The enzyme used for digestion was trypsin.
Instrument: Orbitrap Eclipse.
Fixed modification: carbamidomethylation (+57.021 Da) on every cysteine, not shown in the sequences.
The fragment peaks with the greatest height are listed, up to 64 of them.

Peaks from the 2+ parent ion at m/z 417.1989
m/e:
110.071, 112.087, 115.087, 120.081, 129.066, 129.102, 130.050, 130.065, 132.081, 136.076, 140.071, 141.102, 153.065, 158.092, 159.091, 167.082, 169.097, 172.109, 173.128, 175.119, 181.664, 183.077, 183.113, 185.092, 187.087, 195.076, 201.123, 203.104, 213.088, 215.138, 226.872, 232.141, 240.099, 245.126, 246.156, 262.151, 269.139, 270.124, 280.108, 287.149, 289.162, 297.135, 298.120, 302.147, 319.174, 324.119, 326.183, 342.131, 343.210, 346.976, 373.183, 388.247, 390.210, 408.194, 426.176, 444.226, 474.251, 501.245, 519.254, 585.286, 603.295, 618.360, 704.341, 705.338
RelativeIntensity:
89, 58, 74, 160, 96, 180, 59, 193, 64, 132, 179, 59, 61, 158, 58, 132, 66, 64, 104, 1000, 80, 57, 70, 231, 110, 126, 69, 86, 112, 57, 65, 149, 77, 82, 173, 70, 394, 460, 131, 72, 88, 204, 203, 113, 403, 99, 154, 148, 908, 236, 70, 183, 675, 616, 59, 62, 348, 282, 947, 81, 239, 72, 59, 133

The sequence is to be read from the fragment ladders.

A neutral mass of 832.383 Da follows from the precursor at m/z 417.1989 with charge 2+.

y ladder, starting at 19.018 for water plus a proton, read from the C-terminus:
y1 175.119: +156.101 = R
y2 262.151: +87.032 = S
y3 319.174: +57.023 = G
y4 390.210: +71.036 = A
y5 519.254: +129.044 = E
y6 705.338: +186.084 = W
Difference between MH+ and the last y ion: 128.05 = Q

The assignment is QWEAGSR, and calculation gives its mass as 832.383 Da.

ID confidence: 99%
Peak identities: R-NH3 immonium at 112.087; internal AG at 129.066; y1-NH3 at 158.092; W immonium at 159.091; y1 at 175.119; y2-NH3 at 245.126; y2 at 262.151; a2 at 287.149; b2-H2O at 297.135; b2-NH3 at 298.120; y3-NH3 at 302.147; y3 at 319.174; y4-NH3 at 373.183; y4 at 390.210; precursor-H2O(2+) at 408.194; b3-H2O at 426.176; y5-H2O at 501.245; y5 at 519.254; y6 at 705.338